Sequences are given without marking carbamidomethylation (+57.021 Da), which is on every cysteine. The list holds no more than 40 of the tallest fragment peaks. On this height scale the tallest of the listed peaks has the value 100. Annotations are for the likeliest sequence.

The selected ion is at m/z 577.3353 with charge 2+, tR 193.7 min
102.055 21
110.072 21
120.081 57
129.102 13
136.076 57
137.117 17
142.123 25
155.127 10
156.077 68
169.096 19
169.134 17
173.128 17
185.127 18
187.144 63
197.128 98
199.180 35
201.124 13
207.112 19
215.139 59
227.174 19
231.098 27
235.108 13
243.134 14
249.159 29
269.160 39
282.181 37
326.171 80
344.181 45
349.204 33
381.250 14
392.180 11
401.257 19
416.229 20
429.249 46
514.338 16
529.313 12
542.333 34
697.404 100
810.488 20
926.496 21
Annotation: 156.077 y1, 269.160 y2, 416.229 y3, 529.313 y4, 697.404 y6, 349.204 y6++, 810.488 y7, 215.139 b2, 344.181 b3, 197.128 b2-H2O, 326.171 b3-H2O, 187.144 a2, 169.096 int. PA, 185.127 int. AL, 231.098 int. TE, 243.134 int. EL, 282.181 int. LPA, 429.249 int. PALF, 542.333 int. PALFL, 102.055 immonium E, 110.072 immonium H, 120.081 immonium F
Proposed peptides:
- LTELPALFLH (0.99)
Explained intensity: 72%; Protein: Leucine-rich repeat serine/threonine-protein kinase 1 (LRRK1, Q38SD2); Protein's organism: Homo sapiens; Order not fixed by the main ion series: L1-T2, P5-A6

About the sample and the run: The sample under study is from Homo sapiens. Sample details: material: formalin-fixed paraffin-embedded tumor tissue; clinical group: diffuse large B-cell lymphoma; mixed: patient tumor and super-SILAC cell line standard; extract: tryptic peptides, strong anion exchange fractionation. The peptide ions were fragmented by HCD.